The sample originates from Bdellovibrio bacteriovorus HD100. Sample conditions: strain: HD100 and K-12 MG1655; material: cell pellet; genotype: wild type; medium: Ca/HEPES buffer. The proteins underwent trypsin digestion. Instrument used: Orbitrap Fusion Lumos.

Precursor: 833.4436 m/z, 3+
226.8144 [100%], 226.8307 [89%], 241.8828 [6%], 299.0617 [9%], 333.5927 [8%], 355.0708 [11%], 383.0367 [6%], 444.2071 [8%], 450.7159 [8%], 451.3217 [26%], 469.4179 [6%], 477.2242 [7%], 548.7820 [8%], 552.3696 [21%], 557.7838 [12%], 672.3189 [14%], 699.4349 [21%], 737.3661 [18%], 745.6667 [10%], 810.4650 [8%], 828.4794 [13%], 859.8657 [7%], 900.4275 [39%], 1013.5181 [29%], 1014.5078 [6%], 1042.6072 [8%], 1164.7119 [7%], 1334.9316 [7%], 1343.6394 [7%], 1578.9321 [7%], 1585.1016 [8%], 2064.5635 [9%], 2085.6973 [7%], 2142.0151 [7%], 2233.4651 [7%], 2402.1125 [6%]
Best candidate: [+304.2071]-TTDDYLTNDLTLEFTK[+304.2071] - secure, 99%
Mods: a TMTpro tag on the N-terminus and a TMTpro tag on K16 | Monoisotopic mass: 2497.3085 Da | Precursor error: +0.2 ppm | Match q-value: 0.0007 | Species: Bdellovibrio bacteriovorus | Precursor neutral mass: 2497.309 Da
Marked peaks: int(LTND) = 444.2071, y_1 = 451.3217, y_2 = 552.3696, y_3 = 699.4349, b_4 = 737.3661, y_4-18 = 810.4650, y_4 = 828.4794, b_5 = 900.4275, b_6 = 1013.5181, y_6 = 1042.6072, b_9 = 1343.6394